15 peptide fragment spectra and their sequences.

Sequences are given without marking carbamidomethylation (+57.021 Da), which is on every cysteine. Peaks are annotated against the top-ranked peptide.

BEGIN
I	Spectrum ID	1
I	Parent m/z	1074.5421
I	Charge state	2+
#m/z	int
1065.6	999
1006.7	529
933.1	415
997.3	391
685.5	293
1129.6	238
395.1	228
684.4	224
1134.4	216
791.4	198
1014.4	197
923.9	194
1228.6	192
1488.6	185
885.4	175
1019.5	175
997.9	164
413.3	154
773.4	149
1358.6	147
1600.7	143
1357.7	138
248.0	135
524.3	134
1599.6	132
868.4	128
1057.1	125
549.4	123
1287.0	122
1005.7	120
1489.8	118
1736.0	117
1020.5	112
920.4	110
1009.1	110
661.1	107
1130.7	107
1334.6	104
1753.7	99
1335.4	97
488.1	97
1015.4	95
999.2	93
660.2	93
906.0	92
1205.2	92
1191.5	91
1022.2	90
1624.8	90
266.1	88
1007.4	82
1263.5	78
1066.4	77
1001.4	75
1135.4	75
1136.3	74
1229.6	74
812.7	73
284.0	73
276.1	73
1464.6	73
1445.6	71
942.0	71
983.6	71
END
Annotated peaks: b2-18 at 248.0, b2 at 266.1, y2 at 284.0, b3 at 395.1, y3 at 413.3, b4 at 524.3, y4 at 549.4, b5 at 660.2, y5 at 685.5, b6-18 at 773.4, b6 at 791.4, y13^2 at 812.7, y7 at 885.4, b7 at 920.4, b15^2 or y15-18^2 at 933.1, y15^2 at 942.0, b16^2 or y16-18^2 at 997.3, b8-18 at 1001.4, y16^2 at 1006.7, y8 at 1014.4, y8 iso1 at 1015.4, b8 at 1019.5, b8 iso1 at 1020.5, parent-18^2 at 1065.6, y9 at 1129.6, y9 iso1 at 1130.7, b9 at 1134.4, b9 iso1 at 1135.4, y10 at 1228.6, y10 iso1 at 1229.6, b10 at 1263.5, b11 at 1334.6, y11 at 1357.7, y11 iso1 at 1358.6, b12-18 at 1445.6, y12 at 1488.6, y12 iso1 at 1489.8, b13 at 1599.6, b13 iso1 at 1600.7, y13 at 1624.8, y14 at 1753.7
Best candidate: K[+8.0142]EEEK[+8.0142]MEVDEAEK[+8.0142]K[+8.0142]EEK[+8.0142]
Confidence in the match: 0.99
Alternative assignments: -

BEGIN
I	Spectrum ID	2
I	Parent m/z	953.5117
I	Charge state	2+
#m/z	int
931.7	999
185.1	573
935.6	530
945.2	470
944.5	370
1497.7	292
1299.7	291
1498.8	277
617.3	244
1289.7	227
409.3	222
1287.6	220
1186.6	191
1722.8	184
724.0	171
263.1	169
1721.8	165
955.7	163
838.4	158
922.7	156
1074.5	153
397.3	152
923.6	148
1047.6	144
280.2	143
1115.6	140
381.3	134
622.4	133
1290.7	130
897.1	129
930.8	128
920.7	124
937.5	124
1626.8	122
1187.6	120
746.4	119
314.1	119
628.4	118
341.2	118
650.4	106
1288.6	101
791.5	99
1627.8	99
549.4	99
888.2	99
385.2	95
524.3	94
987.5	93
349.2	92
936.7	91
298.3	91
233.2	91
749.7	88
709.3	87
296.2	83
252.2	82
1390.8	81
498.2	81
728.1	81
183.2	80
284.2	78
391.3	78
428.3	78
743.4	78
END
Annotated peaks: y1 at 185.1, a2 at 252.2, b2-17 at 263.1, b2 at 280.2, y2-18 at 296.2, y2 at 314.1, a3 at 381.3, b3-18 at 391.3, y3-18 at 397.3, b3 at 409.3, y4-18 at 498.2, b9^2 at 524.3, y9-18^2 at 549.4, y5 at 617.3, y6 at 746.4, b7 at 791.5, y15^2 at 897.1, parent-18^2 at 944.5, y8 at 987.5, b9 at 1047.6, y9 at 1115.6, y10 at 1186.6, y10 iso1 at 1187.6, y11 at 1287.6, y11 iso1 at 1288.6, b11 at 1289.7, b11 iso1 at 1290.7, b12 at 1390.8, y13 at 1497.7, y13 iso1 at 1498.8, y14 at 1626.8, y14 iso1 at 1627.8, b15 at 1721.8, b15 iso1 at 1722.8
Best candidate: IR[+10.0083]EPLTAQQLETTTER[+10.0083]
Confidence in the match: 0.99
Alternative assignments: -

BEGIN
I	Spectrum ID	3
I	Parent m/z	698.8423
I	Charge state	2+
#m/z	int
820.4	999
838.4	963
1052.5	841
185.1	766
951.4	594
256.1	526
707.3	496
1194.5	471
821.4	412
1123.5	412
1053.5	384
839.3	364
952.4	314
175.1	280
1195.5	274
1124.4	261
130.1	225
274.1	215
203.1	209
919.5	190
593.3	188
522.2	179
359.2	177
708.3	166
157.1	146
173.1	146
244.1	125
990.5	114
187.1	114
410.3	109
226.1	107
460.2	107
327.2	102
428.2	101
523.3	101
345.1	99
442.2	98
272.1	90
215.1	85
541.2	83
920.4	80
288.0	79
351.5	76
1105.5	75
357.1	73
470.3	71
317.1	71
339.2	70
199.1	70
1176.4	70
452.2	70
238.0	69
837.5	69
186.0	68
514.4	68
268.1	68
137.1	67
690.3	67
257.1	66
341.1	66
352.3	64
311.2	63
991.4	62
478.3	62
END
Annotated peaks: a2 at 175.1, y1 at 185.1, b2 at 203.1, b3-18 at 256.1, y2 at 272.1, b3 at 274.1, a4 at 317.1, b4-18 at 327.2, y3-18 at 341.1, b4 at 345.1, y3 at 359.2, b5-18 at 428.2, y4 at 522.2, b6-18 at 541.2, y5 at 593.3, y6 at 707.3, y6 iso1 at 708.3, y7 at 838.4, y7 iso1 at 839.3, y8 at 951.4, y8 iso1 at 952.4, y9 at 1052.5, y9 iso1 at 1053.5, y10-18 at 1105.5, y10 at 1123.5, y10 iso1 at 1124.4, y11-18 at 1176.4, y11 at 1194.5
Best candidate: TTAATLMNAYSSR[+10.0083]
Confidence in the match: 0.99
Alternative assignments: -

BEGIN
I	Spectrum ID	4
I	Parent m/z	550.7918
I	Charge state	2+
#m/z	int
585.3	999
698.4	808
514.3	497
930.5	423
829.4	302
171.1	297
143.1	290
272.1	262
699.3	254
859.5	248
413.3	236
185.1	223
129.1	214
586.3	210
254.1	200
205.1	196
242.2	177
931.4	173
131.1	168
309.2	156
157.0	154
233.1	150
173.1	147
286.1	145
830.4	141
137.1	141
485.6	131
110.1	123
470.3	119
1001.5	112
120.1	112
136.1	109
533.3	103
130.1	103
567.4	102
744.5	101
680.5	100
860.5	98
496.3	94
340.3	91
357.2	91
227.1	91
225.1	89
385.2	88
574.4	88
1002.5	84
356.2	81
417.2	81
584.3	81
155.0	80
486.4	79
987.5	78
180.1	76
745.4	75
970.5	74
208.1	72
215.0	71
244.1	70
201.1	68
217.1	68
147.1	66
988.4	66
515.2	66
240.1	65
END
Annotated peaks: a2 at 143.1, b2 at 171.1, y1 at 185.1, a3 at 244.1, b3-18 at 254.1, b3 at 272.1, y3 at 356.2, b4-18 at 385.2, y4 at 413.3, y5 at 514.3, y5 iso1 at 515.2, y6 at 585.3, y6 iso1 at 586.3, y7 at 698.4, y7 iso1 at 699.3, b8 at 745.4, y8 at 829.4, y8 iso1 at 830.4, y9 at 930.5, y9 iso1 at 931.4, y10 at 1001.5, y10 iso1 at 1002.5
Best candidate: VATMLATGGNR[+10.0083]
Confidence in the match: 0.99
Alternative assignments: -

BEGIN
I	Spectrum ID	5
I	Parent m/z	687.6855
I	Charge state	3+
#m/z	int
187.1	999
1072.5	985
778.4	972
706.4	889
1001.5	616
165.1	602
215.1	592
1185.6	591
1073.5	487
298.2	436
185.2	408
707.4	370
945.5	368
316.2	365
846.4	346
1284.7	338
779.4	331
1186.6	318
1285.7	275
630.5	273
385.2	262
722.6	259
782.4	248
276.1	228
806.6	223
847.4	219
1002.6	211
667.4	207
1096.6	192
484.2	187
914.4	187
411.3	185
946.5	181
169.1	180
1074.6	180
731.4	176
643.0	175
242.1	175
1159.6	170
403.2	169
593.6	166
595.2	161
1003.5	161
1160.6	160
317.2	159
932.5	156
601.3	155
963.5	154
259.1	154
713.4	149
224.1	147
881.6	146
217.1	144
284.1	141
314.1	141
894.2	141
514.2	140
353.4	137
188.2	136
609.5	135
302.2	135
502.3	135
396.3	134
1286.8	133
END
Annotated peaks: y1 at 185.2, y3^2 at 224.1, b2-17 at 259.1, b2 at 276.1, y10^2 at 593.6, y11^2 at 643.0, y6 at 778.4, y6 iso1 at 779.4, b16^2 at 881.6, y7 at 914.4, y8 at 1001.5, y8 iso1 at 1002.6, y9 at 1072.5, y9 iso1 at 1073.5, y10 at 1185.6, y10 iso1 at 1186.6, y11 at 1284.7, y11 iso1 at 1285.7
Best candidate: FQGEDTVVIASK[+8.0142]PYAFDR[+10.0083]
Confidence in the match: 0.99
Alternative assignments: -

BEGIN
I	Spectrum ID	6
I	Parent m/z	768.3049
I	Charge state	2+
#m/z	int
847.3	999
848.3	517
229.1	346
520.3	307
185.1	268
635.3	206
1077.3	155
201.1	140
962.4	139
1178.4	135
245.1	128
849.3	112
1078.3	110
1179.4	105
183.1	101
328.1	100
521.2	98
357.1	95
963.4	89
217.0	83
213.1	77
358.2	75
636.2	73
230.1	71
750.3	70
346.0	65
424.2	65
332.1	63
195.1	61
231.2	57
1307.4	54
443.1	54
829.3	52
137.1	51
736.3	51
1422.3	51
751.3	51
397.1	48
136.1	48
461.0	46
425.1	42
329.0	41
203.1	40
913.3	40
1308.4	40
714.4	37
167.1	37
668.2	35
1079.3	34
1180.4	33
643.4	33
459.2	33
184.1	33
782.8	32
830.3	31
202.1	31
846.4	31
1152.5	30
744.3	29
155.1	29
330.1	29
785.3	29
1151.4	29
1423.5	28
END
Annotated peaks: imm. Y at 136.1, y1-18 at 167.1, y1 at 185.1, a2 at 201.1, b2 at 229.1, y3 at 357.1, b3 at 358.2, y7^2 at 424.2, b4 at 459.2, y4 at 520.3, y4 iso1 at 521.2, y5 at 635.3, y5 iso1 at 636.2, y6 at 750.3, y7-18 at 829.3, y7 at 847.3, y7 iso1 at 848.3, y8 at 962.4, y8 iso1 at 963.4, y9 at 1077.3, y9 iso1 at 1078.3, a10 at 1151.4, y10 at 1178.4, y11 at 1307.4, y11 iso1 at 1308.4
Best candidate: LDETDDPDDYGDR[+10.0083]
Confidence in the match: 0.99
Alternative assignments: -

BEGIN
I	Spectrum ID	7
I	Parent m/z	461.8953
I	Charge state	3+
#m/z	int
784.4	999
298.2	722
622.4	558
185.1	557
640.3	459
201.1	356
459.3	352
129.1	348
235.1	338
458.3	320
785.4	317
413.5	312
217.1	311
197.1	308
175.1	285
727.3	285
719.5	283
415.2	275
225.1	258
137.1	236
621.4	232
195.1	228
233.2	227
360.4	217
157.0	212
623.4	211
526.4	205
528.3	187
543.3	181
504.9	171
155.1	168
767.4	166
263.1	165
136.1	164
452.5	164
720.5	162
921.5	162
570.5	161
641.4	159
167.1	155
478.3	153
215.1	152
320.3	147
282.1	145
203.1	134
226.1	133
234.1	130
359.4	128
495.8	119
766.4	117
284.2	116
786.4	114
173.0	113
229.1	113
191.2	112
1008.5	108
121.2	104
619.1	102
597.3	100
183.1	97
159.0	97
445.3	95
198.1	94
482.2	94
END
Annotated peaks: y1-18 at 167.1, y1 at 185.1, a2 at 235.1, b2 at 263.1, y2 at 284.2, b6-18^2 at 320.3, y3 at 415.2, y9^2 at 504.9, y4 at 543.3, y11^2 at 619.1, y5-18 at 622.4, y5-18 iso1 at 623.4, y5 at 640.3, y5 iso1 at 641.4, y6 at 727.3, y7-18 at 766.4, y7-17 at 767.4, y7 at 784.4, y7 iso1 at 785.4, y8 at 921.5, y9 at 1008.5
Best candidate: FDLSHGSPQMVR[+10.0083]
Confidence in the match: 0.99
Alternative assignments: -

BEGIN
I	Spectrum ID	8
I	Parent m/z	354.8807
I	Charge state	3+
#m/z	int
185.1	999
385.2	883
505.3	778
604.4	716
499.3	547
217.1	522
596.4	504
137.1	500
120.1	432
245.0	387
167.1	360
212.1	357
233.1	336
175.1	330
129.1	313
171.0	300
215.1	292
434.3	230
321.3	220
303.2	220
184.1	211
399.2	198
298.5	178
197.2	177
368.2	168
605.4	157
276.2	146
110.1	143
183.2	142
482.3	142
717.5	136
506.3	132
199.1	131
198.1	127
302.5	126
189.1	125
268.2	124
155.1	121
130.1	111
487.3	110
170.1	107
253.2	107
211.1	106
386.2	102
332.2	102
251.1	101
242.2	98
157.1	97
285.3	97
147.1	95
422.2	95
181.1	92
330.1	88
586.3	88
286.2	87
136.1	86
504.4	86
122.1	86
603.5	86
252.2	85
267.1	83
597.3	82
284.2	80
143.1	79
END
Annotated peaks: y1-18 at 167.1, y1 at 185.1, a2 at 189.1, b2-18 at 199.1, b2 at 217.1, y4^2 at 253.2, y2-18 or y5^2 at 303.2, y2 at 321.3, y3 at 434.3, y4 at 505.3, y4 iso1 at 506.3, y5 at 604.4, y5 iso1 at 605.4, y6 at 717.5
Best candidate: TDEIVALK[+8.0142]R[+10.0083]
Confidence in the match: 0.99
Alternative assignments: -

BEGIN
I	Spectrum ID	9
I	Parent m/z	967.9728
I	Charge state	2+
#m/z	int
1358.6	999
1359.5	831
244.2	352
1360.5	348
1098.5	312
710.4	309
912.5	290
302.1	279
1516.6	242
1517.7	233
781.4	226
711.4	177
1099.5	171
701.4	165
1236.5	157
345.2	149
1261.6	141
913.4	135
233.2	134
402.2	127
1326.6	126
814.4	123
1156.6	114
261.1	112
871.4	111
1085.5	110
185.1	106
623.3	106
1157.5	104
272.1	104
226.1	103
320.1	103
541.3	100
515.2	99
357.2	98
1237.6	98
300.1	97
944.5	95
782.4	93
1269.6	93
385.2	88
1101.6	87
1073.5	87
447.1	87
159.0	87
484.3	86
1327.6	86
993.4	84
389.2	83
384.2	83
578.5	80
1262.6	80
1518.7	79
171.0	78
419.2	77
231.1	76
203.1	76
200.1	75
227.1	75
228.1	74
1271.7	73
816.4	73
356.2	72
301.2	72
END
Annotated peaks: imm. W at 159.0, b2-18 at 171.0, y1 at 185.1, b3-18 at 302.1, b3 at 320.1, y3 at 385.2, b4 at 419.2, y4 at 484.3, y6 at 710.4, y6 iso1 at 711.4, y7 at 781.4, y7 iso1 at 782.4, y8 at 912.5, y8 iso1 at 913.4, y9 at 1098.5, y9 iso1 at 1099.5, y10 at 1261.6, y10 iso1 at 1262.6, y11 at 1358.6, y11 iso1 at 1359.5, y13 at 1516.6, y13 iso1 at 1517.7
Best candidate: STMVGTPYWMAPEVVTR[+10.0083]
Confidence in the match: 0.99
Alternative assignments: -

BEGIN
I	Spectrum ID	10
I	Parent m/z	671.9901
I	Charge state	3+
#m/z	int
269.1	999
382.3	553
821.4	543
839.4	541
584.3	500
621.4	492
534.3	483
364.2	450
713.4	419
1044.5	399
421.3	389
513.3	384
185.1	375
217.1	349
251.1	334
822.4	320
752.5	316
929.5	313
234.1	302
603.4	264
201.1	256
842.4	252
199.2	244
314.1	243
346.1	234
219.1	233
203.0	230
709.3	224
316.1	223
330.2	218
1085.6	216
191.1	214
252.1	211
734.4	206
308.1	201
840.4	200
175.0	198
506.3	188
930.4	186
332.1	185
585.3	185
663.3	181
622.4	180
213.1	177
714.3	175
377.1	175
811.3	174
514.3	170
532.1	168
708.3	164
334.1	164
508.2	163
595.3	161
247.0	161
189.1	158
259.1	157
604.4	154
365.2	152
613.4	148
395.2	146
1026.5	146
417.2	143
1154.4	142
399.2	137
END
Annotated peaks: a2 at 199.2, y2-18 at 251.1, y2 at 269.1, b3 at 364.2, b3 iso1 at 365.2, y3 at 382.3, b4 at 421.3, y4 at 513.3, y4 iso1 at 514.3, b5 at 534.3, y5 at 584.3, y5 iso1 at 585.3, b6-18 at 603.4, b6 at 621.4, b6 iso1 at 622.4, y6 at 713.4, y6 iso1 at 714.3, b7-18 at 734.4, b7 at 752.5, b8-18 at 821.4, b8-18 iso1 at 822.4, b8 at 839.4, b8 iso1 at 840.4, y7 at 842.4, y8 at 929.5, y9-18 at 1026.5, y9 at 1044.5, b10 at 1085.6
Best candidate: LIHGLSMSMDSEEAMINK[+8.0142]
Confidence in the match: 0.99
Alternative assignments: -

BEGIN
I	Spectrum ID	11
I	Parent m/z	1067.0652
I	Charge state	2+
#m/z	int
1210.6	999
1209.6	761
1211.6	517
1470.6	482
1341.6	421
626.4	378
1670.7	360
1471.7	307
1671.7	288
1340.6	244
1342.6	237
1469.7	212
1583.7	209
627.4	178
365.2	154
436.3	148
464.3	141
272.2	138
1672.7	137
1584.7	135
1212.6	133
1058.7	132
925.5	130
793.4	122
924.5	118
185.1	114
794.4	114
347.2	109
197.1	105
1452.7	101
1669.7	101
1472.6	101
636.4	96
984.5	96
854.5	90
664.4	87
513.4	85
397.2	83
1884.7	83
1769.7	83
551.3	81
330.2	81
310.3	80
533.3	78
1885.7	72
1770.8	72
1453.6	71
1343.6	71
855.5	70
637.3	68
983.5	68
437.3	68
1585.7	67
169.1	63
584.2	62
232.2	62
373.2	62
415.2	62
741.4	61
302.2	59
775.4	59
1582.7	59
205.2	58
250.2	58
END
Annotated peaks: y1 at 185.1, b2-18 at 232.2, b2 at 250.2, b3-18 at 347.2, b3 at 365.2, a4 at 436.3, b4 at 464.3, y4 at 513.4, b5-18 at 533.3, b5 at 551.3, y5 at 626.4, y5 iso1 at 627.4, a6 at 636.4, b6 at 664.4, y6 at 741.4, b7-18 at 775.4, b7 at 793.4, y7 at 854.5, b8 at 924.5, y8 at 983.5, y10 at 1209.6, y11 at 1340.6, y12-17 at 1452.7, y12-17 iso1 at 1453.6, y12 at 1469.7, y13 at 1582.7, y14 at 1669.7
Best candidate: K[+8.0142]LDVSIEMPEELDISQLR[+10.0083]
Confidence in the match: 0.99
Alternative assignments: -

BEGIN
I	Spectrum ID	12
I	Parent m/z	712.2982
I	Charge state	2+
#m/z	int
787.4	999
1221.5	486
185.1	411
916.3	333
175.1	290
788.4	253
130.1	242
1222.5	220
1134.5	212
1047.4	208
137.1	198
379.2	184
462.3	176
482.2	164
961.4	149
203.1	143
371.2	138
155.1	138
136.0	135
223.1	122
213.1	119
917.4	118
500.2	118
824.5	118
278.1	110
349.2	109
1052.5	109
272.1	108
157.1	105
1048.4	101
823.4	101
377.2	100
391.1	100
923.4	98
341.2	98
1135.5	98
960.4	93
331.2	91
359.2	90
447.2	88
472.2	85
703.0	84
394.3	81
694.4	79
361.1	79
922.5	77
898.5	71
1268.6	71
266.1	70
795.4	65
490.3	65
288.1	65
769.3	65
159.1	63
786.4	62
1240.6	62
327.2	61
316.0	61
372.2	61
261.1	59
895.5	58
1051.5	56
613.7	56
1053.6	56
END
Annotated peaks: a2 at 175.1, y1 at 185.1, b2 at 203.1, b3-18 at 272.1, y2 at 316.0, a4 at 349.2, b4-18 at 359.2, b4 at 377.2, y6^2 at 394.3, y3 at 447.2, b5-18 at 490.3, y6-18 at 769.3, y6 at 787.4, y6 iso1 at 788.4, y7-18 at 898.5, y7 at 916.3, y7 iso1 at 917.4, b9-17 at 960.4, y8 at 1047.4, y8 iso1 at 1048.4, y9 at 1134.5, y9 iso1 at 1135.5, y10 at 1221.5
Best candidate: TTSSMEPNEMMR[+10.0083]
Confidence in the match: 0.99
Alternative assignments: -

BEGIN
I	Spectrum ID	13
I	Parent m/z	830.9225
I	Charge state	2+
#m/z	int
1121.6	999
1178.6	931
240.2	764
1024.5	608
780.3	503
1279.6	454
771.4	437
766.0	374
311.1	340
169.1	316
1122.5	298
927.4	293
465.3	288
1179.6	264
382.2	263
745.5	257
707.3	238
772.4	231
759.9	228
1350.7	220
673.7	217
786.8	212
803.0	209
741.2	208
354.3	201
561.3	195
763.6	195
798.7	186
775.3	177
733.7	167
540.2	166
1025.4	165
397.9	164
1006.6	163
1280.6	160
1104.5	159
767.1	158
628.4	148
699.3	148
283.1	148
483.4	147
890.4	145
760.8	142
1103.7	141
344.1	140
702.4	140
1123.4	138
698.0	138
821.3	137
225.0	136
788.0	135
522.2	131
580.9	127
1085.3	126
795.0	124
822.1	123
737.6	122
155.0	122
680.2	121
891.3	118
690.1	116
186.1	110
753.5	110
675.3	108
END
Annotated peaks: y1 at 155.0, b2 at 169.1, b3 at 240.2, y2 or a4 at 283.1, b4 at 311.1, a5 at 354.3, b5 at 382.2, b6-18 at 465.3, b6 at 483.4, b7-18 at 522.2, b7 at 540.2, y11^2 at 561.3, y9 at 927.4, y10 at 1024.5, y10 iso1 at 1025.4, y11-17 at 1104.5, y11 at 1121.6, y11 iso1 at 1122.5, y12 at 1178.6, y12 iso1 at 1179.6, y13 at 1279.6, y13 iso1 at 1280.6, y14 at 1350.7
Best candidate: PAAAATGPPPGNTSSTQK[+8.0142]
Confidence in the match: 0.99
Alternative assignments: -

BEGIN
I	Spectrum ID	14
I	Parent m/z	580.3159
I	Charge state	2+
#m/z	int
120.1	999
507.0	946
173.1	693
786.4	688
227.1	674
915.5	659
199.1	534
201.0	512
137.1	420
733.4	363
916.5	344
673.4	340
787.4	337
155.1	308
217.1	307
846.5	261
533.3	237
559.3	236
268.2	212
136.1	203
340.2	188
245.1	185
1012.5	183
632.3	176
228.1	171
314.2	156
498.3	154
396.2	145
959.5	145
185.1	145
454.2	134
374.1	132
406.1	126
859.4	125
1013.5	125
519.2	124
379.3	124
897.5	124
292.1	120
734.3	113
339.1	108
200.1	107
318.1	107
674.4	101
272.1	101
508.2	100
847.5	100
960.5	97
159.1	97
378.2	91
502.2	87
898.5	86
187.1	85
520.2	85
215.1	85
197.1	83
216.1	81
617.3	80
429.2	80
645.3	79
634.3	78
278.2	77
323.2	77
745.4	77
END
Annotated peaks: imm. Y at 136.1, y1-18 at 137.1, y1 at 155.1, a2 at 217.1, b2-18 at 227.1, b2 at 245.1, y2 at 268.2, b3 at 374.1, y3-18 at 378.2, y3-17 at 379.3, y3 at 396.2, y8^2 at 507.0, y4 at 559.3, y5 at 673.4, y5 iso1 at 674.4, y6 at 786.4, y6 iso1 at 787.4, y7-18 at 897.5, y7 at 915.5, y7 iso1 at 916.5, y8 at 1012.5, y8 iso1 at 1013.5
Best candidate: FPELNYQLK[+8.0142]
Confidence in the match: 0.99
Alternative assignments: -

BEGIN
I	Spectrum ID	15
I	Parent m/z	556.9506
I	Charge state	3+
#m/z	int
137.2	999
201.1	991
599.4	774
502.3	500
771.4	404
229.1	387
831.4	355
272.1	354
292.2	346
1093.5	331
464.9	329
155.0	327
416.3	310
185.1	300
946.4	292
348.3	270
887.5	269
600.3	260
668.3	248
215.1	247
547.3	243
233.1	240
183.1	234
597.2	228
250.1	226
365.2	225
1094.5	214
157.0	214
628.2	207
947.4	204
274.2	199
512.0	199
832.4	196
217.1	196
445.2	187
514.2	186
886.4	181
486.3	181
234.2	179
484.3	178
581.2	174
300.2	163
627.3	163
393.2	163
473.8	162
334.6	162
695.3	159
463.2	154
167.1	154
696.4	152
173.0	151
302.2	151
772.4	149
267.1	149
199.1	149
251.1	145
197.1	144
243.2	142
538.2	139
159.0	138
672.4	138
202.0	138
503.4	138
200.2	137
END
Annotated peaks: y1 at 155.0, b3^2 at 183.1, b2 at 250.1, y2 at 292.2, y5^2 at 300.2, b3 at 365.2, y7-98^2 at 416.3, y8-98^2 or y11^3 at 473.8, y4-18 at 484.3, y4 at 502.3, y4 iso1 at 503.4, y9-98^2 at 547.3, y5 at 599.4, y5 iso1 at 600.3, y7-98 at 831.4, y7-98 iso1 at 832.4, y8-98 at 946.4, y8-98 iso1 at 947.4, y9-98 at 1093.5, y9-98 iso1 at 1094.5
Best candidate: LK[+8.0142]DLFDYS[+79.9663]PPLHK[+8.0142]
Confidence in the match: 0.99
Alternative assignments: -

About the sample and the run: Material from Homo sapiens was analysed. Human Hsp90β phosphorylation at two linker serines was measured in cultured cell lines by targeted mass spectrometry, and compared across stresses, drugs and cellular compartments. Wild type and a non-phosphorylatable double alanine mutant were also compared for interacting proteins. Recorded on Orbitrap Fusion. Expect fragment mass errors of up to 0.5 m/z.